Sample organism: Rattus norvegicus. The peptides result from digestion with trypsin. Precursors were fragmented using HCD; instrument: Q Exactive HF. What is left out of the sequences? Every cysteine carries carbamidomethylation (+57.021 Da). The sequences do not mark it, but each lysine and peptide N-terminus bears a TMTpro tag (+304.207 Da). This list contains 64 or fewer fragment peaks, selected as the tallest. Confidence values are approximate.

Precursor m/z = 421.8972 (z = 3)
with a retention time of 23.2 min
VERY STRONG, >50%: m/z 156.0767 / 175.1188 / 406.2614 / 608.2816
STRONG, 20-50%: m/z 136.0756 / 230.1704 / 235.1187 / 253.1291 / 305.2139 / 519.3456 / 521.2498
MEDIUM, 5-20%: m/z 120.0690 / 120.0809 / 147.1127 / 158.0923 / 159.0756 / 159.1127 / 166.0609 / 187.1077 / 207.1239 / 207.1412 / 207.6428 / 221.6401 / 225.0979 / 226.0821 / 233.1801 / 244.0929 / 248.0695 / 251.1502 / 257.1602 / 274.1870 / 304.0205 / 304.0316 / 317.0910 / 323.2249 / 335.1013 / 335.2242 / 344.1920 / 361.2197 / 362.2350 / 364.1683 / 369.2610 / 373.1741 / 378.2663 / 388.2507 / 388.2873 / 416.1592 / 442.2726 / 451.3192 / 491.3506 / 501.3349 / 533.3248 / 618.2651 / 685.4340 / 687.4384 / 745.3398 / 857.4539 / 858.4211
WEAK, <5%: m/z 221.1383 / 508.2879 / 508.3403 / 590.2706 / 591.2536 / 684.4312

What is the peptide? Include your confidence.
TLHSCSVR
Confidence in the match: high, 99%

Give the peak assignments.
ion	m/z
y1 +R	175.1188
y2 +V	274.1870
y3 +S	361.2197
y4 +C	521.2498
y5 +S	608.2816
y6 +H	745.3398
y6++	373.1741
y7 +L	858.4211
b1 +T	406.2614
b2 +L	519.3456
y1-NH3	158.0923
y2-NH3	257.1602
y3-NH3	344.1920
y5-H2O	590.2706
y5-NH3	591.2536
y6-H2O++	364.1683
b2-H2O	501.3349
a1	378.2663
a2	491.3506
int SV-CO	159.1127
int SV	187.1077
int HS	225.0979
int SC	248.0695
int LH	251.1502
int SCS-H2O	317.0910
int SCS	335.1013
whole tag	305.2139

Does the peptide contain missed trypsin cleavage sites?
Count: 0.

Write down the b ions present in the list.
b1 and b2.

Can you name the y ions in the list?
y1, y2, y3, y4, y5, y6 and y7.

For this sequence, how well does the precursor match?
The error is -2.2 ppm relative to the theoretical m/z of 421.8981.